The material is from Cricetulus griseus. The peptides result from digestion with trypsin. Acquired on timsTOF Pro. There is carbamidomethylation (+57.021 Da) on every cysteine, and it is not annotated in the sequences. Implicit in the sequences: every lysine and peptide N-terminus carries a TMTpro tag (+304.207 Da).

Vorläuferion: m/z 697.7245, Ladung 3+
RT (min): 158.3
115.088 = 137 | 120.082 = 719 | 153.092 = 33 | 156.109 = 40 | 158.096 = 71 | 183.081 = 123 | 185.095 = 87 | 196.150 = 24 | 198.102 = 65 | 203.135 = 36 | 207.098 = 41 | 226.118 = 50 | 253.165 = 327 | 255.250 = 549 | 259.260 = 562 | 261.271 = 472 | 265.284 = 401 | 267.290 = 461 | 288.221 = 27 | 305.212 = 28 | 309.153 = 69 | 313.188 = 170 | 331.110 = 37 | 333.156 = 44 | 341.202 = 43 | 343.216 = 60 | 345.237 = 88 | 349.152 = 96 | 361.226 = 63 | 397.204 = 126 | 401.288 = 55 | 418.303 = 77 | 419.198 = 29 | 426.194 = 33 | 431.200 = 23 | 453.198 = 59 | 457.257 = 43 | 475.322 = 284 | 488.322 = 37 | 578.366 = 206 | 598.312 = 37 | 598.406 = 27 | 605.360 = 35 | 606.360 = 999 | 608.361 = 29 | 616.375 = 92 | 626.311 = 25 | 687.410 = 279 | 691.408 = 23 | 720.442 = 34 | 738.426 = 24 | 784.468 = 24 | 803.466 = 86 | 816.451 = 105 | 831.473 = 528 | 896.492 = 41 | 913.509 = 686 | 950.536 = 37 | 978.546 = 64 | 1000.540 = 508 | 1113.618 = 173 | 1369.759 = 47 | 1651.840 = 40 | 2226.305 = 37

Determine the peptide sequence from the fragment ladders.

With m/z 697.7245 and charge 3+, the precursor has a neutral mass of 2090.152 Da.

Beginning at water plus a proton (19.018), read the y ions from the C-terminus:
y? 401.288: +382.270 = an unresolved gap
y? 488.322: +87.034 = S
y? 616.375: +128.053 = Q
y? 687.410: +71.035 = A
y? 816.451: +129.041 = E
y? 913.509: +97.058 = P
y? 1000.540: +87.031 = S
y? 1113.618: +113.078 = L/I
Between the last y ion and the whole peptide (MH+): 977.54 = an unresolved gap

b ladder, read from the N-terminal end, beginning with a proton (1.007):
b1 418.303: +417.296 = L/I with the terminal +304.21
b2 475.322: +57.019 = G
b3 606.360: +131.038 = M
b5 831.473: +225.113 = a gap (could be P + Q, in either order)
b6 978.546: +147.073 = F

These steps get as far as LGM[gap 225.113]FLSPEAQS[gap 382.270], leaving the gaps open. L stands for leucine or isoleucine, which have the same mass.

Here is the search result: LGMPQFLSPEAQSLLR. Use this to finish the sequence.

PQ weighs 225.111, for the gap of 225.113.
LLR weighs 382.269, for the gap of 382.270.
Its calculated mass is 2090.152 Da, and the precursor gives 2090.152.

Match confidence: high
Peak labels:
120.08: immonium F
226.12: int. PQ
305.21: tag ion
401.29: y3
418.30: b1
457.26: y8++
475.32: b2
488.32: y4
578.37: a3
606.36: b3
616.38: y5
626.31: int. PEAQSL
687.41: y6
816.45: y7
831.47: b5
896.49: y8-NH3
913.51: y8
978.55: b6
1000.54: y9
1113.62: y10